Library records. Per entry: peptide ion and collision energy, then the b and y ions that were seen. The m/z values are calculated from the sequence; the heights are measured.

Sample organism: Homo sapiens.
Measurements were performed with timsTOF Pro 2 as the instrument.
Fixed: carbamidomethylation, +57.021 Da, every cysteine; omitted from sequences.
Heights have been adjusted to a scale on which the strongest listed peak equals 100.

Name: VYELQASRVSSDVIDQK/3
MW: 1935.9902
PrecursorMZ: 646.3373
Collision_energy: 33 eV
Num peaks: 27
263.139 37 b2
275.171 21 y2
390.198 33 y3
392.182 21 b3
474.251 13 b8 2+
503.282 15 y4
505.266 34 b4
567.301 24 b10 2+
573.809 25 y10 2+
602.351 7 y5
617.325 27 y11 2+
633.324 15 b5
652.844 20 y12 2+
668.331 37 b12 2+
716.873 77 y13 2+
717.378 17 y6
717.865 34 b13 2+
773.415 87 y14 2+
774.407 26 b14 2+
804.410 24 y7
837.936 100 y15 2+
891.442 11 y8
919.468 46 y16 2+
947.495 16 b8
990.510 36 y9
1133.595 11 b10
1146.611 17 y10

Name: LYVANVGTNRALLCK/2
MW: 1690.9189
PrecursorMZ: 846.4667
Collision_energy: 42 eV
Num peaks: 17
277.155 97 b2
307.143 7 y2
376.223 62 b3
420.228 41 y3
447.260 59 b4
533.312 81 y4
561.303 48 b5
660.372 100 b6
717.393 49 b7
1032.562 63 y9
1131.630 71 y10
1159.622 50 b11
1245.673 22 y11
1272.706 44 b12
1316.710 39 y12
1385.790 18 b13
1415.779 21 y13

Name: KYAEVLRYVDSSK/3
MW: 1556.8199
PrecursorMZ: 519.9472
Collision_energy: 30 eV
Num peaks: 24
292.166 32 b2
321.177 42 y3
436.204 45 y4
484.264 18 y8 2+
492.245 38 b4
512.285 8 b8 2+
533.798 46 y9 2+
535.272 47 y5
561.819 34 b9 2+
591.314 31 b5
598.320 48 y10 2+
619.332 50 b10 2+
633.838 50 y11 2+
662.848 39 b11 2+
698.336 25 y6
704.398 31 b6
706.364 45 b12 2+
715.370 100 y12 2+
854.437 25 y7
967.521 24 y8
1066.589 23 y9
1195.632 21 y10
1237.658 14 b10
1266.669 7 y11

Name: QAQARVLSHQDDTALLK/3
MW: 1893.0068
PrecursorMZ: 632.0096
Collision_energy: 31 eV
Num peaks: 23
373.281 60 y3
399.199 69 b4
444.318 6 y4
496.275 100 b9 2+
520.772 85 y9 2+
545.366 53 y5
555.300 44 b5
560.305 71 b10 2+
654.368 42 b6
660.393 61 y6
675.331 69 b12 2+
725.855 44 b13 2+
761.374 61 b14 2+
767.452 40 b7
775.420 18 y7
817.916 71 b15 2+
847.963 47 y15 2+
854.484 51 b8
874.458 43 b16 2+
883.481 39 y16 2+
903.478 40 y8
991.543 40 b9
1127.569 44 y10

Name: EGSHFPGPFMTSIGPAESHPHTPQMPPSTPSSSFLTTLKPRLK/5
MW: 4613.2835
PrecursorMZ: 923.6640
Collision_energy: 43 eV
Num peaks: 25
411.162 31 b4
478.717 50 b9 2+
513.351 43 y4
535.358 76 y9 2+
544.237 76 b10 2+
558.231 44 b5
594.761 83 b11 2+
638.277 76 b12 2+
712.305 62 b7
723.330 38 b14 2+
739.440 29 y13 2+
754.530 57 y6
787.967 85 y14 2+
838.491 96 y15 2+
855.577 41 y7
930.533 100 y17 2+
956.426 44 b9
979.060 73 y18 2+
1032.468 68 b20 2+
1044.580 52 y19 2+
1087.467 52 b10
1264.077 53 b24 2+
1275.546 69 b12
1329.597 80 b25 2+
1388.630 32 b13

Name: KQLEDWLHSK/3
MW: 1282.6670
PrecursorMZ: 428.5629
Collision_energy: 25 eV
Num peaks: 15
234.145 81 y2
370.245 56 b3
371.204 60 y3
393.201 100 y6 2+
484.288 96 y4
499.287 6 b4
514.264 75 y8 2+
569.288 71 b9 2+
578.293 76 y9 2+
614.314 57 b5
670.367 81 y5
785.394 39 y6
800.394 93 b6
913.478 50 b7
914.437 54 y7